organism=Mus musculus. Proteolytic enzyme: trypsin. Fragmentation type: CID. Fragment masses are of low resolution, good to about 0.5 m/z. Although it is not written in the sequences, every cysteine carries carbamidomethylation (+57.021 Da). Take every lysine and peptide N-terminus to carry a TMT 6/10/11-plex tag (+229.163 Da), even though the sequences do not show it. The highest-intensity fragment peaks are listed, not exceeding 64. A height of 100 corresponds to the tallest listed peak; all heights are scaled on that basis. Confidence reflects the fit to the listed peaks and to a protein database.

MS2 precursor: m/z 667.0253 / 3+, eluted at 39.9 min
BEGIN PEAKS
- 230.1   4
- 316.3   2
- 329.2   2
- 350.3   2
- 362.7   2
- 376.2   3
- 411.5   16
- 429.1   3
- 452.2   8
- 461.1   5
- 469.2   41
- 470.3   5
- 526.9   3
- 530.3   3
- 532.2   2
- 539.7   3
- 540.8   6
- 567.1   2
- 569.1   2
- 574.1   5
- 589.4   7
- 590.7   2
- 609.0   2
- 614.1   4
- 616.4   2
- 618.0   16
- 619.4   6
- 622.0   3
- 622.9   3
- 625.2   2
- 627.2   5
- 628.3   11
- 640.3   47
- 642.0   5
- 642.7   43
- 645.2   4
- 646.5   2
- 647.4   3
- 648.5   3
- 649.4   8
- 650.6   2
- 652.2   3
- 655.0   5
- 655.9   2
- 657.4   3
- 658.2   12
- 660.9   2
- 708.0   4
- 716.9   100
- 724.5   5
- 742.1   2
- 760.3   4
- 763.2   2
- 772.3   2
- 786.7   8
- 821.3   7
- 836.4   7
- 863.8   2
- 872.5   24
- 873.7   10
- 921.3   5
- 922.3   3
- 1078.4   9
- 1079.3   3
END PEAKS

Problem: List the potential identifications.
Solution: VGT(+79.97)PTRPCPPPPGK
Confidence: confident

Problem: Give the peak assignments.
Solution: y1 +K 376.2, y3 +PG 530.3, y4 +P 627.2, y6 +PP 821.3, y8 +PC 1078.4, y8++ 539.7, y9++ +R 618.0, y11++ +PT 716.9, b1 +V 329.2, b3 +GT(+79.97) 567.1, b6 +PTR 921.3, y13-H3PO4++ 786.7, b3-H3PO4 469.2, b8-H3PO4++ 540.8, b13-H3PO4++ 763.2, b3-H3PO4 isotope 470.3, b6 isotope 922.3, y8 isotope 1079.3

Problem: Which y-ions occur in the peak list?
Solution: y1, y3, y4, y6, y8, y9 and y11.